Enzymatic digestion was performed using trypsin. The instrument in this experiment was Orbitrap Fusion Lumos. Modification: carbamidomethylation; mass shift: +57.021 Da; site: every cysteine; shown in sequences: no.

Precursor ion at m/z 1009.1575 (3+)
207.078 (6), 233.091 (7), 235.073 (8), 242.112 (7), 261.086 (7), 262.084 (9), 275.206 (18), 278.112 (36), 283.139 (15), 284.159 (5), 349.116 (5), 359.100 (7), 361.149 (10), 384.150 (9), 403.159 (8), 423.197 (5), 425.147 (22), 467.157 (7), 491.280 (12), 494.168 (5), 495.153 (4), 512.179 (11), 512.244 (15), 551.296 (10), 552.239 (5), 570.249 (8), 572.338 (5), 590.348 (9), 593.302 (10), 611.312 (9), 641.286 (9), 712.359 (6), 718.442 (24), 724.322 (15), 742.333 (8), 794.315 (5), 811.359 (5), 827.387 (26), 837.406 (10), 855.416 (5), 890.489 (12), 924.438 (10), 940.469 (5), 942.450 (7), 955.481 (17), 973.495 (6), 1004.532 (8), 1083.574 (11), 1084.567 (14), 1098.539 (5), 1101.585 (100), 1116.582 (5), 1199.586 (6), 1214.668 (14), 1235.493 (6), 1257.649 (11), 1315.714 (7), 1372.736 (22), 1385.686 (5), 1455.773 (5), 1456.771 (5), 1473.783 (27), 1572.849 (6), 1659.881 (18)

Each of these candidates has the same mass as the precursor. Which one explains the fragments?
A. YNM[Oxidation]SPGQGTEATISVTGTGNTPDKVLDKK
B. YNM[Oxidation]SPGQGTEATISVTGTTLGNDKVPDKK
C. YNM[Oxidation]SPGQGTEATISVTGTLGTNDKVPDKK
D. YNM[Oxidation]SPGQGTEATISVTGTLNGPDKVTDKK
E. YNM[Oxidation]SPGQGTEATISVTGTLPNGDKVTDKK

Choice E (YNM[Oxidation]SPGQGTEATISVTGTLPNGDKVTDKK). Matched fragment ions of the b and y series: 13 for A, 13 for B, 15 for C, 18 for D and 20 for E.

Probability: 99%
Fragment annotation:
- 207.078: internal M[Oxidation]S-28
- 235.073: internal M[Oxidation]S
- 242.112: internal SPG
- 261.086: b(2)-17
- 262.084: internal NM[Oxidation]
- 275.206: y(2)
- 278.112: b(2)
- 283.139: internal PGQ
- 349.116: internal NM[Oxidation]S
- 361.149: b(3)-64
- 384.150: internal PNGD
- 425.147: b(3)
- 491.280: y(4)
- 494.168: b(4)-18
- 495.153: b(4)-17
- 512.179: b(4)
- 512.244: internal PNGDK
- 551.296: y(10)^2+
- 570.249: internal PGQGTE
- 572.338: y(5)-18
- 590.348: y(5)
- 611.312: internal PNGDKV
- 718.442: y(6)
- 794.315: b(7)
- 890.489: y(8)
- 1004.532: y(9)
- 1083.574: y(10)-18
- 1084.567: y(10)-17
- 1101.585: y(10)
- 1116.582: y(22)^2+
- 1214.668: y(11)
- 1235.493: b(12)-18
- 1257.649: y(25)^2+
- 1315.714: y(12)
- 1372.736: y(13)
- 1455.773: y(14)-18
- 1456.771: y(14)-18 iso1
- 1473.783: y(14)
- 1572.849: y(15)
- 1659.881: y(16)